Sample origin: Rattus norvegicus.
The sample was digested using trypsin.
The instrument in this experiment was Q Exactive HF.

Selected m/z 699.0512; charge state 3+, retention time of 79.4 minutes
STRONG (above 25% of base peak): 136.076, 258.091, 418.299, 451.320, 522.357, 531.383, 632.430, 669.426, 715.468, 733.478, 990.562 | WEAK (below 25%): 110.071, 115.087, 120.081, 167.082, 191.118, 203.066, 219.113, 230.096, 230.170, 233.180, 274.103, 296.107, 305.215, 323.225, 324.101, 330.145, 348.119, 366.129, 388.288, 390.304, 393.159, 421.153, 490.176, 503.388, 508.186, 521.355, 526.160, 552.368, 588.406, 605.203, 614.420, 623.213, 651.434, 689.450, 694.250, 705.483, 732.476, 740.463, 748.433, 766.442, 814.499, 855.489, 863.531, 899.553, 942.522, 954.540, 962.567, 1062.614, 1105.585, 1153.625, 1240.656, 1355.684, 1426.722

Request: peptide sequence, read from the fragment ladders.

Neutral mass 2094.132 Da (precursor m/z 699.0512, 3+).

y ladder from the C-terminus, baseline water + proton = 19.018:
y1 451.320: +432.302 = K(+304.21)
y2 522.357: +71.037 = A
y3 669.426: +147.069 = F
y4 740.463: +71.037 = A
y5 855.489: +115.026 = D
y6 942.522: +87.033 = S
y7 1105.585: +163.063 = Y
Between the last y ion and the whole peptide (MH+): 989.55 = a stretch of undetermined residues

For the b series, read from the N-terminus and start from a proton (1.007):
b1 418.299: +417.292 = L/I with the terminal +304.21
b2 531.383: +113.084 = L/I
b3 632.430: +101.047 = T
b4 733.478: +101.048 = T
b6 990.562: +257.084 = a gap (could be C(+57.02) + P, or E + Q, in either order)
b7 1153.625: +163.063 = Y
b8 1240.656: +87.031 = S
b9 1355.684: +115.028 = D
b10 1426.722: +71.038 = A
From the last b ion to the whole peptide (MH+ - H2O): 650.41 = a stretch of undetermined residues

Partial sequence: [+304.2071]-LLTT<gap 257.084>YSDAFAK[+304.2071]. Read L as L or I.

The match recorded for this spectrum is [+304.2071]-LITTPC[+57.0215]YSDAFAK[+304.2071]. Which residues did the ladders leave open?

Gap 257.084 -> PC[+57.0215] (257.083)
Total: 2094.132 Da calculated, 2094.132 Da from the precursor.

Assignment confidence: very high, 99%
Fragment assignments:
- F immonium, 120.081
- Y immonium, 136.076
- internal AF-CO, 191.118
- internal SD, 203.066
- internal AF, 219.113
- internal PC[+57.0215]-CO, 230.096
- internal PC[+57.0215], 258.091
- internal SDA, 274.103
- internal C[+57.0215]Y-CO, 296.107
- whole tag, 305.215
- internal C[+57.0215]Y, 324.101
- internal YSD-H2O, 348.119
- internal YSD, 366.129
- a(1)+, 390.304
- b(1)+, 418.299
- internal PC[+57.0215]Y, 421.153
- y(1)+, 451.320
- a(2)+, 503.388
- internal PC[+57.0215]YS, 508.186
- y(2)+, 522.357
- internal C[+57.0215]YSD, 526.160
- b(2)+, 531.383
- b(3)-H2O+, 614.420
- internal PC[+57.0215]YSD, 623.213
- b(3)+, 632.430
- y(3)+, 669.426
- internal PC[+57.0215]YSDA, 694.250
- a(4)+, 705.483
- b(4)-H2O+, 715.468
- b(4)+, 733.478
- y(4)+, 740.463
- y(5)+, 855.489
- y(6)+, 942.522
- a(6)+, 962.567
- b(6)+, 990.562
- y(7)+, 1105.585
- b(7)+, 1153.625
- b(8)+, 1240.656
- b(9)+, 1355.684
- b(10)+, 1426.722